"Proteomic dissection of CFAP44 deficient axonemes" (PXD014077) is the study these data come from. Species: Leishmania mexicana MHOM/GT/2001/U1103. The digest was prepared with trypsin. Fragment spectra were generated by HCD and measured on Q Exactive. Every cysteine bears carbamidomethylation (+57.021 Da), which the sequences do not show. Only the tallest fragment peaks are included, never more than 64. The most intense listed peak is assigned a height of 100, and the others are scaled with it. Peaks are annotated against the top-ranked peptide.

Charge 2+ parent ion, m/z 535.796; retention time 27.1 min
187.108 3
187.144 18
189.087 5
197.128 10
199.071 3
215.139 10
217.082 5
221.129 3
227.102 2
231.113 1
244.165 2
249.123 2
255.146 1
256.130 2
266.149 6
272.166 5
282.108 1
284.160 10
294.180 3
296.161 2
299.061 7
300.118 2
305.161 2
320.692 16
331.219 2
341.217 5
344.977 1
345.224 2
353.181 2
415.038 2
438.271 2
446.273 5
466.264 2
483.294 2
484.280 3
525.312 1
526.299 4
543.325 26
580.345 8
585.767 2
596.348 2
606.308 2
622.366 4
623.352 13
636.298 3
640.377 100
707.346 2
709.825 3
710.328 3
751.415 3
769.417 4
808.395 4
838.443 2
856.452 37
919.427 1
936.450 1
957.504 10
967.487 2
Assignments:
187.144	a2
189.087	internal TS
197.128	b2-H2O
199.071	internal SE-H2O
215.139	b2
217.082	internal SE
227.102	internal EP
256.130	internal PTG
272.166	y5++
284.160	b3-H2O
296.161	internal PPT
320.692	y6++
345.224	y3
353.181	internal PPTG
446.273	y4
466.264	internal PPTGI
525.312	y5-H2O
526.299	y5-NH3
543.325	y5
622.366	y6-H2O
623.352	y6-NH3
640.377	y6
751.415	y7-H2O
769.417	y7
838.443	y8-H2O
856.452	y8
957.504	y9
ID: LTSEPPTGIR (secure, 99%)
Protein match: Dynein heavy chain (LMXM_13_1650, E9API9)
Organism: Leishmania mexicana